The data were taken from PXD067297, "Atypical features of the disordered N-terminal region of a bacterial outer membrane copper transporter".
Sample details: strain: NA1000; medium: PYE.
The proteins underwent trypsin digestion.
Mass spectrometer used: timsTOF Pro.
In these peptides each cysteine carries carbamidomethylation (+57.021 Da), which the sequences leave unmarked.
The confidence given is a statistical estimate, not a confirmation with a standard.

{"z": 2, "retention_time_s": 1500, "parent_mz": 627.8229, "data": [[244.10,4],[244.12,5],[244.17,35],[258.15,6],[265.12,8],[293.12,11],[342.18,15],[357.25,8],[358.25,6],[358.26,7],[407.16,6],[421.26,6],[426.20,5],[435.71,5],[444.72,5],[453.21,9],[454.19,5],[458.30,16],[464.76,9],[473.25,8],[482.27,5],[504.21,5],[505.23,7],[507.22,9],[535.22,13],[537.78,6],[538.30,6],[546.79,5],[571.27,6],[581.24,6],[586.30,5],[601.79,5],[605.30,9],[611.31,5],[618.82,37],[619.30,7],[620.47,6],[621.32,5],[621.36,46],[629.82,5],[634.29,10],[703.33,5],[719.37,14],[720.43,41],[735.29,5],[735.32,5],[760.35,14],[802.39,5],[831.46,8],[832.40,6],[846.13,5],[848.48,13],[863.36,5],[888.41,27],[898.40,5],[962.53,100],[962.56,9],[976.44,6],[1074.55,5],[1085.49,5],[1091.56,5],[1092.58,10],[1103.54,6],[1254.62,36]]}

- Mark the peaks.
  244.17 = y2, 265.12 = a2, 293.12 = b2, 342.18 = NQV internal, 357.25 = y3, 407.16 = b3, 458.30 = y4, 473.25 = y8-NH3^2+, 507.22 = a4, 535.22 = b4, 537.78 = y9-NH3^2+, 618.82 = parent-H2O^2+, 619.30 = parent-NH3^2+, 621.36 = y5, 634.29 = b5, 720.43 = y6, 831.46 = y7-NH3, 848.48 = y7, 898.40 = b7, 962.53 = y8, 1074.55 = y9-NH3, 1091.56 = y9

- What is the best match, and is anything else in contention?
    YENQVYTLPK (confidence 99%)

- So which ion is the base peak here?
  Peak m/z 962.53 -> y8: the last 8 residues (NQVYTLPK), charge 1+.

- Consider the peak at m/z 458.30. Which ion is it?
  m/z 458.30 represents y4, namely the last 4 residues (TLPK), charge 1+.

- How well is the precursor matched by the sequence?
  Since the calculated m/z is 627.8219, the error works out to +1.6 ppm.

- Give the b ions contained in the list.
  b2, b3, b4, b5 and b7.